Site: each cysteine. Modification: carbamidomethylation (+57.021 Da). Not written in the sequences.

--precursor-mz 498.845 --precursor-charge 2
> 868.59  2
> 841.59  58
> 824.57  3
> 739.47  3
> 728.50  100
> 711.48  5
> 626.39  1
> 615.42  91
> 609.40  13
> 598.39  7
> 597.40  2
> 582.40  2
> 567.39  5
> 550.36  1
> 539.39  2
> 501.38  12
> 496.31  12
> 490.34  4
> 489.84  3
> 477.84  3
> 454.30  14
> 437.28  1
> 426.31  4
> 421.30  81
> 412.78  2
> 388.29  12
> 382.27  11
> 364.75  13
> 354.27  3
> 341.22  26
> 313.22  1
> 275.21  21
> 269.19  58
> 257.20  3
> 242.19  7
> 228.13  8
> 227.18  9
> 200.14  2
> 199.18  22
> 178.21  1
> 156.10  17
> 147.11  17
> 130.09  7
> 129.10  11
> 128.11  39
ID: [Acetyl]-LLINLLKK (90%)
Monoisotopic mass: 995.6743 Da
Explained intensity: 95%
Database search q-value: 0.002
Interpreted peaks:
* 147.11 = y1+
* 275.21 = y2+
* 388.29 = y3+
* 501.38 = y4+
* 615.42 = y5+
* 728.50 = y6+
* 364.75 = y6++
* 841.59 = y7+
* 421.30 = y7++
* 156.10 = b1+
* 269.19 = b2+
* 382.27 = b3+
* 496.31 = b4+
* 609.40 = b5+
* 129.10 = y1-H2O+
* 130.09 = y1-NH3+
* 257.20 = y2-H2O+
* 598.39 = y5-NH3+
* 711.48 = y6-NH3+
* 412.78 = y7-NH3++
* 128.11 = a1+
* 354.27 = a3+
* 489.84 = p-H2O++
* 199.18 = LI-CO internal
* 200.14 = IN-CO internal
* 227.18 = LI internal
* 228.13 = IN internal
* 242.19 = LK internal
* 341.22 = LIN internal
* 454.30 = LINL internal
* 490.34 = p-H2O++ iso1

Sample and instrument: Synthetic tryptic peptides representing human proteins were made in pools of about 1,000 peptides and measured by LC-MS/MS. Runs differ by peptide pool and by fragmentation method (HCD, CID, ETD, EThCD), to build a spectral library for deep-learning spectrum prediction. Sample conditions: run type: standard; material: synthetic tryptic peptide pool. The measurements used Orbitrap Fusion ETD as the mass spectrometer and HCD for fragmentation. The sample consists of synthetic peptides.